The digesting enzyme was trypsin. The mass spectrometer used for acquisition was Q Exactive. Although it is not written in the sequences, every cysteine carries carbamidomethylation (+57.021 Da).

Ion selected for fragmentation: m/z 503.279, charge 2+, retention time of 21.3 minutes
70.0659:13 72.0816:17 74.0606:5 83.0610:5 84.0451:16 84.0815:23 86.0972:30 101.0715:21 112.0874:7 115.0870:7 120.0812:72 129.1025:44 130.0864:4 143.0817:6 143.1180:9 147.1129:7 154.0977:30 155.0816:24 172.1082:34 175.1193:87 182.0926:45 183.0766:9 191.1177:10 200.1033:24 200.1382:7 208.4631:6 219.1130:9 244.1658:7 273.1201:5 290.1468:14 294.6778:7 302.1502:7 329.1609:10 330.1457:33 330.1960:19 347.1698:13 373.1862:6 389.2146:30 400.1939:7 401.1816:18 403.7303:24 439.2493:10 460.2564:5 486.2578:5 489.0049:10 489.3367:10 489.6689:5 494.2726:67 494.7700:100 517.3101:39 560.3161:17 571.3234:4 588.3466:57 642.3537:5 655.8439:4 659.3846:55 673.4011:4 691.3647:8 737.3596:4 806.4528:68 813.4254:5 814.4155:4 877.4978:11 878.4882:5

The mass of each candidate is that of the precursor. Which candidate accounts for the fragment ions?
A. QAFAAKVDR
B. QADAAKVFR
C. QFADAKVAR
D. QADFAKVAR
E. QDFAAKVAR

A. Tally of matched b and y ions: 14 for A, 6 for B, 6 for C, 6 for D and 3 for E.

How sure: almost certain, 99%
Fragment assignments:
- y1, 175.1193
- y2, 290.1468
- y3, 389.2146
- y4, 517.3101
- y5, 588.3466
- y5²⁺, 294.6778
- y6, 659.3846
- y6²⁺, 330.1960
- y7, 806.4528
- y7²⁺, 403.7303
- y8, 877.4978
- y8²⁺, 439.2493
- b2, 200.1033
- b3, 347.1698
- y2-NH3, 273.1201
- y5-NH3, 571.3234
- y6-NH3, 642.3537
- b2-H2O, 182.0926
- b2-NH3, 183.0766
- b3-H2O, 329.1609
- b3-NH3, 330.1457
- b4-NH3, 401.1816
- b8-H2O, 813.4254
- b8-NH3, 814.4155
- a1, 101.0715
- a2, 172.1082
- parent-H2O²⁺, 494.2726
- parent-NH3²⁺, 494.7700
- AA-CO internal, 115.0870
- AA internal, 143.0817
- AF-CO internal, 191.1177
- AK internal, 200.1382
- AF internal, 219.1130
- immonium V, 72.0816
- immonium Q-NH3, 84.0451
- immonium K-NH3, 84.0815
- immonium R-NH3, 112.0874
- immonium F, 120.0812